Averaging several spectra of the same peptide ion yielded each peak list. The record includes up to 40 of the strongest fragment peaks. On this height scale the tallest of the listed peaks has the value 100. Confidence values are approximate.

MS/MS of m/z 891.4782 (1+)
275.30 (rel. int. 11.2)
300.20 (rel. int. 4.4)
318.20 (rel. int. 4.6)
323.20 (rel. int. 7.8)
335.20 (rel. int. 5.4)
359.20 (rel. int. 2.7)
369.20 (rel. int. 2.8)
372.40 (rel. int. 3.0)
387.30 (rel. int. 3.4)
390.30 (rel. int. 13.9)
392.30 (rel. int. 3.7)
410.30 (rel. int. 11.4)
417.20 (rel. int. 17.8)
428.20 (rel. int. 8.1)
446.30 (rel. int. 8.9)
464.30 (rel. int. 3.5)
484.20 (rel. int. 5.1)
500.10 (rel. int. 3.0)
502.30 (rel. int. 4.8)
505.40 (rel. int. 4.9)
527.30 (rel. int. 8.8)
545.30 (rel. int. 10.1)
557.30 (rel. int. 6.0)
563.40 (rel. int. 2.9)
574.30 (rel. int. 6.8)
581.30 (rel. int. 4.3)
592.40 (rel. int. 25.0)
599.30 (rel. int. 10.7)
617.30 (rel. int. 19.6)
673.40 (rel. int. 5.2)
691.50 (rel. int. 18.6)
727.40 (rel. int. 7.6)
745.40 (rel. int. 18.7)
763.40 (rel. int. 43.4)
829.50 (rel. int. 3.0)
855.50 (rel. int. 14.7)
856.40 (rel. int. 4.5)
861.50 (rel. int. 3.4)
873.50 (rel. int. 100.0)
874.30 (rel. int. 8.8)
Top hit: SLVSDDKK (0.99)
Modifications: none | Matched intensity: 48% | Bonds covered: 5 of 7 | Source protein: PTS system glucose-specific EIIA component (crr, P69783) | Protein positions: 9-16 | Taxon: Escherichia coli
Ions assigned: y2 275.30, y3 390.30, y5 592.40, b6-H2O 599.30, b6 617.30, y6 691.50, b7 745.40, precursor-H2O 873.50

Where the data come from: This one is from Escherichia coli. Acquired with CID fragmentation. MS2 resolution: low (0.5 m/z tolerance).